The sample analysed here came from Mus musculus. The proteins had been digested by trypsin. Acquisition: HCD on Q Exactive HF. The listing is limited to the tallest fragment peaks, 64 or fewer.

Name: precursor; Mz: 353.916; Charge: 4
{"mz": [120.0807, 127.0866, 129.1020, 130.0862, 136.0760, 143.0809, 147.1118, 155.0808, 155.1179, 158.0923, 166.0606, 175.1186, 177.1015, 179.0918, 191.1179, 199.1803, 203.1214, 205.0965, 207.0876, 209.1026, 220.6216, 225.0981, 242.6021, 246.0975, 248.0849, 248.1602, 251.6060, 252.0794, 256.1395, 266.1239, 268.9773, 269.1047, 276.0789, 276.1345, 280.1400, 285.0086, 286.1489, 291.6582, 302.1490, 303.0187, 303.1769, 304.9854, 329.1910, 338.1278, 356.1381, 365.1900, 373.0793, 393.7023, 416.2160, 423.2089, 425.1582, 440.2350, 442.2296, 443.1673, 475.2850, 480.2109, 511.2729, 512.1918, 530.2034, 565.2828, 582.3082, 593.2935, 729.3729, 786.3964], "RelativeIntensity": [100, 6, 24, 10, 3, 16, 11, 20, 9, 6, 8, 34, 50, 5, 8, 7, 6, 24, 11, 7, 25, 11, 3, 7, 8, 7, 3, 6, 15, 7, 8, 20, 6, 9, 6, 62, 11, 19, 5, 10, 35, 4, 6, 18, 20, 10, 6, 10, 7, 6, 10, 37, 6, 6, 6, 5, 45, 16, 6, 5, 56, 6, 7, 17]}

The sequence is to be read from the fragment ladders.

Precursor: m/z 353.916; charge: 4+; neutral mass: 1411.635 Da.

Start at 19.018 (water plus a proton) and follow the y series from the C-terminus:
y1 175.1186: +156.1008 = R
y2 303.1769: +128.0583 = Q
y3 440.2350: +137.0581 = H
y4 511.2729: +71.0379 = A
y5 582.3082: +71.0353 = A
y6 729.3729: +147.0647 = F
y7 786.3964: +57.0235 = G
From the last y ion up to MH+: 626.25 = a gap, not read here

b series, reading in from the N-terminus, initial value a proton (1.007):
b? 356.1381: +355.1308 = a gap, not read here
b? 443.1673: +87.0292 = S
b? 530.2034: +87.0361 = S

b 530.2034 plus y 786.3964 differs from the neutral mass plus two protons by 97.05 = P

So far the sequence reads (355.1308 Da)SSPGFAAHQR, with masses in place of the unread parts.

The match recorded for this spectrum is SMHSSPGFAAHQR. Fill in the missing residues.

355.1308: SMH, 355.131 by calculation
Its calculated mass is 1411.642 Da, and the precursor gives 1411.635.

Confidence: 0.99
Matched peaks: y1 at 175.1186; y2 at 303.1769; y3 at 440.2350; y3++ at 220.6216; y4 at 511.2729; y4++ at 256.1395; y5 at 582.3082; y5++ at 291.6582; y6 at 729.3729; y6++ at 365.1900; y7 at 786.3964; y7++ at 393.7023; y8++ at 442.2296; b3 at 356.1381; b4 at 443.1673; b5 at 530.2034; y1-NH3 at 158.0923; y2-NH3 at 286.1489; y3-NH3 at 423.2089; y5-NH3 at 565.2828; b3-H2O at 338.1278; b4-H2O at 425.1582; b5-H2O at 512.1918; internal PG-CO at 127.0866; internal AA at 143.0809; internal PG at 155.0808; internal GF-CO at 177.1015; internal GF at 205.0965; internal HS-H2O at 207.0876; internal AH at 209.1026; internal HS at 225.0981; internal HQ at 266.1239; internal MH at 269.1047; internal GFA at 276.1345; internal AAH at 280.1400; internal PGF at 302.1490; imm(F) at 120.0807